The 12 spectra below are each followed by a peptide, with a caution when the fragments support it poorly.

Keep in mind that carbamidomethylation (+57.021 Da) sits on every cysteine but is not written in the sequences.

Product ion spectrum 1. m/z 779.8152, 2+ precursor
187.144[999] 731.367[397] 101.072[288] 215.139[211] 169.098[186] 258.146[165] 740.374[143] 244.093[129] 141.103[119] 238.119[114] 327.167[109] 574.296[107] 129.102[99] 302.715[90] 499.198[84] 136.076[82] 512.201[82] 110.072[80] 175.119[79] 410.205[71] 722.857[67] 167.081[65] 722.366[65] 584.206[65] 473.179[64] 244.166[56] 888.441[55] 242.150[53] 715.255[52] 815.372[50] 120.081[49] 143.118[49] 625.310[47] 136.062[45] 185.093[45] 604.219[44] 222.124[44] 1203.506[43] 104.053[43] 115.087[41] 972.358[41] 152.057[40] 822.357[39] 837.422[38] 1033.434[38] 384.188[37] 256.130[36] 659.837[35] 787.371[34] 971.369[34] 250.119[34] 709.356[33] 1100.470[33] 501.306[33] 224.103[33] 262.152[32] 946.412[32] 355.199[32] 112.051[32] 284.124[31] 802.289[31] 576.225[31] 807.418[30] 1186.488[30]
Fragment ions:
mz,ion
101.072,Imm-Q
104.053,Imm-M
110.072,Imm-H
136.076,Imm-Y
187.144,a2
215.139,b2
258.146,y3
327.167,y4-H3PO4
473.179,internal-DYGH
787.371,a7
815.372,b7
946.412,b8
1203.506,b11-H3PO4
Rank 1: TLQDYGHMSTS(+79.97)PAA
Confidence in the match: 0.80
Other contenders: TLQDYGHMST(+79.97)SPAA (0.05)
The peaks do not settle the modification site.
From protein: Homocysteine S-methyltransferase (NCU00799, Q7SFT2)
Observed mass: 1557.616 Da

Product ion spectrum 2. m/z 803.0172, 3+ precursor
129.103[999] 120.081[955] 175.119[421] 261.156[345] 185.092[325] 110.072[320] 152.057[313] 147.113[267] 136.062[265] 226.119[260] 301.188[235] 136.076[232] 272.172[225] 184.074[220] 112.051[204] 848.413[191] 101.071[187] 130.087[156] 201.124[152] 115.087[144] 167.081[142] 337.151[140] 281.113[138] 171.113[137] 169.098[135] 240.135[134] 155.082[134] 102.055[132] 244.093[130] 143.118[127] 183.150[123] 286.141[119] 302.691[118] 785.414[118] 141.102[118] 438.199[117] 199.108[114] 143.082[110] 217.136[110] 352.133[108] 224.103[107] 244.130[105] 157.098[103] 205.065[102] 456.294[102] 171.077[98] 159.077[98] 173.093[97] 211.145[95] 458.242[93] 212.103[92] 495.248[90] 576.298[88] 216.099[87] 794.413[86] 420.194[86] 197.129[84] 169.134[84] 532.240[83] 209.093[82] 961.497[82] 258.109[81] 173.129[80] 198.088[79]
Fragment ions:
mz,ion
101.071,Imm-Q
115.087,a2
129.103,y1-H2O
130.087,y1-NH3
143.082,b2
147.113,y1
226.119,b3-H3PO4
244.130,y2-NH3
261.156,y2
576.298,y5
848.413,y8
961.497,y9
Rank 1: AAT(+79.97)S(+79.97)TAAVDQLAADLGNTSLDNK
Confidence in the match: 0.40
Other contenders: AAT(+79.97)ST(+79.97)AAVDQLAADLGNTSLDNK (0.30); AATS(+79.97)T(+79.97)AAVDQLAADLGNTSLDNK (0.20)
The peaks do not settle the modification site.
From protein: Polyadenylate-binding protein, cytoplasmic and nuclear (pabp-1, Q7S6N6)
Observed mass: 2406.030 Da

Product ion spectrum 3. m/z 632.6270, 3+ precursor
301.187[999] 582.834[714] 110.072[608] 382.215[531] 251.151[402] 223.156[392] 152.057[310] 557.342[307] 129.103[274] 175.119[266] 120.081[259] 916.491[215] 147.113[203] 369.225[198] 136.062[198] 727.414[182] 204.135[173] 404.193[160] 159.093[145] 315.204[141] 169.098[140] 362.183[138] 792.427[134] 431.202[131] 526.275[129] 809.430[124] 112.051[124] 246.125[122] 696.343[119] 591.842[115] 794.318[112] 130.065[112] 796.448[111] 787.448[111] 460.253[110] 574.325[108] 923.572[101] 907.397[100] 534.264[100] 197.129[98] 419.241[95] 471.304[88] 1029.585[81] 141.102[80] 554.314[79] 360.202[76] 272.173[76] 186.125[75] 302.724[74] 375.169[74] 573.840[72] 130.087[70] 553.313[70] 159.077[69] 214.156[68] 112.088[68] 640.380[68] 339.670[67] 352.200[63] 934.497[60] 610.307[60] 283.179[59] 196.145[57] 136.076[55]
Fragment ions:
mz,ion
112.088,Imm-R-NH3
120.081,Imm-F
129.103,y1-H2O
130.087,y1-NH3
147.113,y1
186.125,y2-H2O
204.135,y2
283.179,y3-H2O
301.187,y3
526.275,b5-H3PO4
553.313,y11²⁺
792.427,y8
794.318,b7-H3PO4
907.397,b8-H3PO4
Rank 1: TRQGT(+79.97)S(+79.97)TLVGTFSVPGK
Confidence in the match: 0.25
Other contenders: TRQGTS(+79.97)T(+79.97)LVGTFSVPGK (0.20); TRQGT(+79.97)ST(+79.97)LVGTFSVPGK (0.20); T(+79.97)RQGTS(+79.97)TLVGTFSVPGK (0.20)
The peaks do not settle the modification site.
From protein: Transmembrane protein (NCU03263, Q7SEG5)
Observed mass: 1894.859 Da

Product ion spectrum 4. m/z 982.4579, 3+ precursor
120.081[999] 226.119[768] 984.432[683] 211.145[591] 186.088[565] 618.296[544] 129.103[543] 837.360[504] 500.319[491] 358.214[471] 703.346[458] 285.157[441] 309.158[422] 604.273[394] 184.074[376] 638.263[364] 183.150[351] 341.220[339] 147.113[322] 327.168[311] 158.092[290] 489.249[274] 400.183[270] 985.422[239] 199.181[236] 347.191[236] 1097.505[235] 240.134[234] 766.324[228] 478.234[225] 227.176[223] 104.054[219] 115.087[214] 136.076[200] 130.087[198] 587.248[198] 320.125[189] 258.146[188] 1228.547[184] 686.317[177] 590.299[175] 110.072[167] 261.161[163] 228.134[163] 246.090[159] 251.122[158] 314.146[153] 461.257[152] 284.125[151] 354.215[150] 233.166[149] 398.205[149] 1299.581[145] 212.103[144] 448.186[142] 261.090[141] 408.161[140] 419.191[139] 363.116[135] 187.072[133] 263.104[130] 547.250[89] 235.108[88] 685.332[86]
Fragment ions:
mz,ion
104.054,Imm-M
120.081,Imm-F
129.103,y1-H2O
130.087,y1-NH3
147.113,y1
158.092,a2
183.150,internal-PL-CO
186.088,b2
211.145,internal-PL
226.119,internal-PQ
233.166,internal-LF-CO
235.108,internal-DF-CO
258.146,y2-H2O
261.090,internal-ME
261.161,internal-LF
263.104,internal-DF
285.157,b3
309.158,internal-PQT-H2O
320.125,internal-DFG
327.168,internal-PQT
347.191,y3
358.214,internal-PLF
363.116,internal-CMA
398.205,internal-PQTA
400.183,b4
408.161,internal-FME
419.191,y7²⁺
478.234,y4
547.250,b5
587.248,b6-NH3
604.273,b6
618.296,internal-PLFME
638.263,y5
685.332,b7-H2O
686.317,b7-NH3
703.346,b7
766.324,y6
837.360,y7
984.432,y8
1097.505,y9
1228.547,y10
1299.581,y11
Rank 1: NAVDFGVPLFMEPQTAMLFAQCMAEK
Confidence in the match: 0.99
Matched intensity: 74%
Cleavages seen: 16 of 25
From protein: Carbamoyl phosphate synthase arginine-specific large chain, mitochondrial (arg-3, Q7SH52)
Observed mass: 2944.352 Da
Residues the ladder does not order: N1-A2, P8-T15, A24-E25

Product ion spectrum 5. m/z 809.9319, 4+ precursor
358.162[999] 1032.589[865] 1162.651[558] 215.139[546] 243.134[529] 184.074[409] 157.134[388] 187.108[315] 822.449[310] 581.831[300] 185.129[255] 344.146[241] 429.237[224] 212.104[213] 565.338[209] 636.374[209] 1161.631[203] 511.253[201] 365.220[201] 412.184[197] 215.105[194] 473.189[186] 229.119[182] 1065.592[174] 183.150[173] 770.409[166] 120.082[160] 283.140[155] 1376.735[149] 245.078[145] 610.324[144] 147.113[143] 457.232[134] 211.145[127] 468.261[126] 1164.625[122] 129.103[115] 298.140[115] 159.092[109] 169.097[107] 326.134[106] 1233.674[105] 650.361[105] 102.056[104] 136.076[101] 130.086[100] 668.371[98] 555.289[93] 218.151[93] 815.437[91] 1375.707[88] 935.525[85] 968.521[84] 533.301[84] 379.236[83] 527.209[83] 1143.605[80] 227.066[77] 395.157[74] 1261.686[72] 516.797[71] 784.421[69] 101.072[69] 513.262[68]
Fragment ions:
mz,ion
101.072,Imm-Q
102.056,Imm-E
120.082,Imm-F
129.103,y1-H2O
130.086,y1-NH3
136.076,Imm-Y
147.113,y1
157.134,a2
185.129,b2
283.140,internal-PNA
379.236,internal-IAPP
412.184,internal-PNAE
511.253,internal-PNAEV
513.262,b5
533.301,y9²⁺
581.831,y10²⁺
784.421,y6
1065.592,y9
1162.651,y10
1233.674,y11
Rank 1: AIVDNLNNAQLDPNAEVVIAPPALYLDFVK
Confidence in the match: 0.60
Observed mass: 3235.698 Da

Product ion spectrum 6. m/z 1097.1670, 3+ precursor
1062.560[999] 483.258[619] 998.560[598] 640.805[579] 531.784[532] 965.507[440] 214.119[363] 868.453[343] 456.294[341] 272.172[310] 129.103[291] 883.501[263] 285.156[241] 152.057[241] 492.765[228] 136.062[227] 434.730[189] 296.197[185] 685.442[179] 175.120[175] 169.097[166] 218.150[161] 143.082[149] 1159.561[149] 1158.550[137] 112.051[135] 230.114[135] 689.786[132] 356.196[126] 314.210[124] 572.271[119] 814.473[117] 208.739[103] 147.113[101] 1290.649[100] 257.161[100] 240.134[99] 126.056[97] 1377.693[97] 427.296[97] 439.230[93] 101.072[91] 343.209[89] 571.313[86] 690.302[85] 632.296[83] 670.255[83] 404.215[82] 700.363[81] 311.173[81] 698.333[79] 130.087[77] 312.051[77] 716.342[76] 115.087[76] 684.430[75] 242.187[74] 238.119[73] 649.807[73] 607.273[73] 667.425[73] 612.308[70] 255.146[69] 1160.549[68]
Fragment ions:
mz,ion
101.072,Imm-Q
115.087,a2
143.082,b2
169.097,internal-PA
175.120,y1
214.119,b3
230.114,internal-TQ
255.146,y2-NH3
257.161,a4
272.172,y2
285.156,b4
343.209,y3
356.196,b5
434.730,y8²⁺
439.230,b6-H2O
456.294,y4
483.258,y9²⁺
531.784,y10²⁺
607.273,internal-PPPAED
698.333,b8-H2O
700.363,y6
716.342,b8
868.453,y8
965.507,y9
1062.560,y10
1290.649,y13
Rank 1: AAAAATQMSS(+79.97)KPDNSTATQSGGNPPPAEDLAPR
Confidence in the match: 0.25
Other contenders: AAAAATQMS(+79.97)SKPDNSTATQSGGNPPPAEDLAPR (0.20); AAAAATQMSSKPDNS(+79.97)TATQSGGNPPPAEDLAPR (0.15); AAAAATQMSSKPDNSTAT(+79.97)QSGGNPPPAEDLAPR (0.15)
The peaks do not settle the modification site.
Observed mass: 3288.479 Da

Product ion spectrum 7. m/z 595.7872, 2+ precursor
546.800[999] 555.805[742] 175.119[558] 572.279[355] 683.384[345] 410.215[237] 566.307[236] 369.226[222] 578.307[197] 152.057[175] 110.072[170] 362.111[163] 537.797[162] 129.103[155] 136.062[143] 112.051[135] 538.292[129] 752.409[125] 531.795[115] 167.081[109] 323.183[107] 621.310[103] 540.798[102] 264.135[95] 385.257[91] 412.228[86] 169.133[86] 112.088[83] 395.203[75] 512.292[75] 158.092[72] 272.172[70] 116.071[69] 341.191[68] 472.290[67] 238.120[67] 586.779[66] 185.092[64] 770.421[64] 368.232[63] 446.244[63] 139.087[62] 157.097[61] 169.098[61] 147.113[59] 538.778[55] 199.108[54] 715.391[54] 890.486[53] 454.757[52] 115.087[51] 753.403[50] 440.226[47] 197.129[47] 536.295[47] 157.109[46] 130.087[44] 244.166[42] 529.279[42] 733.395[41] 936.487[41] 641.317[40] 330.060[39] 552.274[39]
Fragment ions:
mz,ion
112.088,Imm-R-NH3
157.097,a2
157.109,y1-H2O
158.092,y1-NH3
167.081,b2-H2O
175.119,y1
185.092,b2
323.183,b3-H2O
341.191,b3
368.232,y3-NH3
385.257,y3
410.215,b4-H3PO4
454.757,y8-H3PO4²⁺
472.290,y4
546.800,precursor-H3PO4²⁺
552.274,y9²⁺
586.779,precursor-H2O²⁺
621.310,b6-H3PO4
683.384,y6
752.409,y7-H3PO4
Rank 1: SPRS(+79.97)PNSPLR
Confidence in the match: 0.85
Other contenders: S(+79.97)PRSPNSPLR (0.15)
The peaks do not settle the modification site.
Matched intensity: 41%
Cleavages seen: 7 of 9
From protein: Uncharacterized protein (NCU07192, Q1K5V2)
Observed mass: 1189.560 Da
Residues the ladder does not order: P5-N6, P8-L9

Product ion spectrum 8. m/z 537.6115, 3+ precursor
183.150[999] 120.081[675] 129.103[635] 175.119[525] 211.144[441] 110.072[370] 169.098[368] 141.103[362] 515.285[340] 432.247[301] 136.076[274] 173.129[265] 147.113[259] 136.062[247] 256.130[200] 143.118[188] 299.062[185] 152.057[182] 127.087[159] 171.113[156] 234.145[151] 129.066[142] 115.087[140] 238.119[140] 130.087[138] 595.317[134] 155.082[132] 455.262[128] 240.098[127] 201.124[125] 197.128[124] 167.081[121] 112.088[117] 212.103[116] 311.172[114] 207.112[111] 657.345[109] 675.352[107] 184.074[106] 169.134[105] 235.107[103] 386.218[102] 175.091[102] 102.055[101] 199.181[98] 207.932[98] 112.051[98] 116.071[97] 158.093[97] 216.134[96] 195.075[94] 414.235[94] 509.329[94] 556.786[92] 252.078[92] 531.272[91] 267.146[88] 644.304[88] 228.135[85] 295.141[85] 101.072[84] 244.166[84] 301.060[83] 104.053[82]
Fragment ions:
mz,ion
120.081,Imm-F
129.103,y1-H2O
130.087,y1-NH3
147.113,y1
183.150,a2
211.144,b2
216.134,y2-H2O
234.145,y2
238.119,internal-PAS-H2O
256.130,internal-PAS
414.235,y4-H2O
432.247,y4
515.285,y5-H3PO4
595.317,y12-H3PO4²⁺
644.304,y12²⁺
Rank 1: IPLPASFGSKT(+79.97)PTSK
Confidence in the match: 0.55
Other contenders: IPLPAS(+79.97)FGSKTPTSK (0.20); IPLPASFGS(+79.97)KTPTSK (0.15)
The peaks do not settle the modification site.
From protein: Erythromycin esterase (NCU00222, U9W362)
Observed mass: 1609.813 Da

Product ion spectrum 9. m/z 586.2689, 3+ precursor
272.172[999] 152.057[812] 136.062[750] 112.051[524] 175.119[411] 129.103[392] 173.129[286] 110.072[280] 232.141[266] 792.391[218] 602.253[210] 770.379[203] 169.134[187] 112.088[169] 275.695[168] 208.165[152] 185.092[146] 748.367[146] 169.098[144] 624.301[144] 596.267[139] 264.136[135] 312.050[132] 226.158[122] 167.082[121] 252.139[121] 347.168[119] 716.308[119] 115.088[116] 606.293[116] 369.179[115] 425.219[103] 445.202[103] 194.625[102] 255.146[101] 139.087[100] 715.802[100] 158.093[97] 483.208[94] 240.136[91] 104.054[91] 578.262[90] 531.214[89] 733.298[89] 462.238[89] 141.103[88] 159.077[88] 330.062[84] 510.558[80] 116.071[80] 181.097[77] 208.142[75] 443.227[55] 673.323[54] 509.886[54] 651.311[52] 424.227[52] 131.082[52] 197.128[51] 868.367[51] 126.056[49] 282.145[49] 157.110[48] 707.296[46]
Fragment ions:
mz,ion
112.088,Imm-R-NH3
141.103,a2
157.110,y1-H2O
158.093,y1-NH3
169.098,b2
175.119,y1
255.146,y2-NH3
264.136,internal-PSP-H2O
272.172,y2
282.145,internal-PSP
369.179,internal-PSPS
483.208,y9²⁺
602.253,y12-NH3²⁺
606.293,b7-H2O
624.301,b7
673.323,y7-H3PO4
770.379,y8-H3PO4
792.391,b9
868.367,y8
Rank 1: APSPSPSPAPPSGSST(+79.97)PR
Confidence in the match: 0.30
Other contenders: APSPSPSPAPPSGS(+79.97)STPR (0.25); APSPSPSPAPPS(+79.97)GSSTPR (0.15); APSPSPSPAPPSGSS(+79.97)TPR (0.15)
The peaks do not settle the modification site.
From protein: DnaJ domain-containing protein (NCU06052, Q7S4Z8)
Observed mass: 1755.785 Da

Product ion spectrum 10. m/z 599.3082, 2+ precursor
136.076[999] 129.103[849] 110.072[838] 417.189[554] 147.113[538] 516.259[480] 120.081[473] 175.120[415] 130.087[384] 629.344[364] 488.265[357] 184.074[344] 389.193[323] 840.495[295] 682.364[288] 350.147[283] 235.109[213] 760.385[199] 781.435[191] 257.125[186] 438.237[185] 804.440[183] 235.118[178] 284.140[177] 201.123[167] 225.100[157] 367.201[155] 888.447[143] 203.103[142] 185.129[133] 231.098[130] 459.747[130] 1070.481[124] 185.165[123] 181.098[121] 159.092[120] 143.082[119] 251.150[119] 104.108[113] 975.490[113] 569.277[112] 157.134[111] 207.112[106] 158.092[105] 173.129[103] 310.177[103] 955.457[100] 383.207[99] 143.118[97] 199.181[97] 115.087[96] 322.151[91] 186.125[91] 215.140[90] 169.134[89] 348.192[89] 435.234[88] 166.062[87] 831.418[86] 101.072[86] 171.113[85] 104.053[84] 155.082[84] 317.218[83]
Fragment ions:
mz,ion
101.072,Imm-Q
104.053,Imm-M
110.072,Imm-H
129.103,y1-H2O
130.087,y1-NH3
136.076,Imm-Y
147.113,y1
155.082,a2
235.118,internal-PH
310.177,y2
367.201,y3
389.193,a4
417.189,b4
438.237,y4
459.747,y8²⁺
488.265,a5
516.259,b5
569.277,y5
629.344,b6
682.364,y6
760.385,b7
781.435,y7
831.418,b8
888.447,b9
Rank 1: (-17.03)-QAPHVLMAGYK
Confidence in the match: 0.99
Matched intensity: 56%
Cleavages seen: 8 of 10
From protein: DNA-directed RNA polymerase II subunit RPB11 (NCU03782, V5IL63)
Observed mass: 1196.602 Da
Residues the ladder does not order: Q1-P3

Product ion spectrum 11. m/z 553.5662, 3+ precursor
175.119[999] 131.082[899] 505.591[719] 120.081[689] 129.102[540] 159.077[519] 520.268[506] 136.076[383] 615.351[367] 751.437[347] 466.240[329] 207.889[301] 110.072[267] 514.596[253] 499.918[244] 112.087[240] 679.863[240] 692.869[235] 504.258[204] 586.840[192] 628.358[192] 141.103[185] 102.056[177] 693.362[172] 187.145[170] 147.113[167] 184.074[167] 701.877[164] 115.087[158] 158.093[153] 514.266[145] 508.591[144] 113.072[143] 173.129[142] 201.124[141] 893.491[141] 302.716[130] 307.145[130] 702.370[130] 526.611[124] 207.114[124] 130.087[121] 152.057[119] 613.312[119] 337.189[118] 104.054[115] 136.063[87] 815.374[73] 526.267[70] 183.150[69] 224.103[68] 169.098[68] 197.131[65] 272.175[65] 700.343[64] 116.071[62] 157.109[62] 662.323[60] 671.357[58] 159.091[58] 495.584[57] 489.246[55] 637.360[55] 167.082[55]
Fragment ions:
mz,ion
112.087,Imm-R-NH3
120.081,Imm-F
136.076,Imm-Y
157.109,y1-H2O
158.093,y1-NH3
175.119,y1
466.240,y4
514.266,b5
613.312,y5
700.343,y6
815.374,y7
Rank 1: QASINY(+79.97)SDSFSGFR
Confidence in the match: 0.55
Other contenders: QASINYS(+79.97)DSFSGFR (0.30); QAS(+79.97)INYSDSFSGFR (0.05)
The peaks do not settle the modification site.
From protein: Transcription factor TamA (NCU05994, V5IKT2)
Observed mass: 1657.677 Da

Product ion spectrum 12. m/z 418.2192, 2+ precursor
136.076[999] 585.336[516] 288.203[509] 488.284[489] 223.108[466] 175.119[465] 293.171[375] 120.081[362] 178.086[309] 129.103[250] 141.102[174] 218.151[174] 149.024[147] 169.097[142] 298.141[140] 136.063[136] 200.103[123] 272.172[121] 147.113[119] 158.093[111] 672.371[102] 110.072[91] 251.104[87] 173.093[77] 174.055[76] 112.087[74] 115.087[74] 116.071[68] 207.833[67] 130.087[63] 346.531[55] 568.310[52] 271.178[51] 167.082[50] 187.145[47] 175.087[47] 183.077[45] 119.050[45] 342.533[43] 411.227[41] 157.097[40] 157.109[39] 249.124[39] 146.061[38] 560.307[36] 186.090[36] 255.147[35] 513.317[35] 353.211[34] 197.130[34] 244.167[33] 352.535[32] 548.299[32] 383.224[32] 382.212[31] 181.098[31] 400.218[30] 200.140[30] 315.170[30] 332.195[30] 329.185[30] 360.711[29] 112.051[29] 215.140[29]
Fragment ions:
mz,ion
112.087,Imm-R-NH3
136.076,Imm-Y
141.102,internal-PA-CO
157.109,y1-H2O
158.093,y1-NH3
169.097,internal-PA
175.119,y1
223.108,a2
251.104,b2
271.178,y2-NH3
288.203,y2
293.171,y5²⁺
298.141,internal-PAE
400.218,y3-NH3
411.227,internal-PAEI
488.284,y4
568.310,y5-NH3
585.336,y5
672.371,y6
Rank 1: YSPAEIR
Confidence in the match: 0.98
Matched intensity: 59%
Cleavages seen: 5 of 6
From protein: Sulfate adenylyltransferase (cys-11, Q7SE75)
Observed mass: 834.424 Da
Residues the ladder does not order: A4-E5

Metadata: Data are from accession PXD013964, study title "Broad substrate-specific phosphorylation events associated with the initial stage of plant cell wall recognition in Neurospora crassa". Material from Neurospora crassa was analysed. The protease here was trypsin. Which instrument? Q Exactive.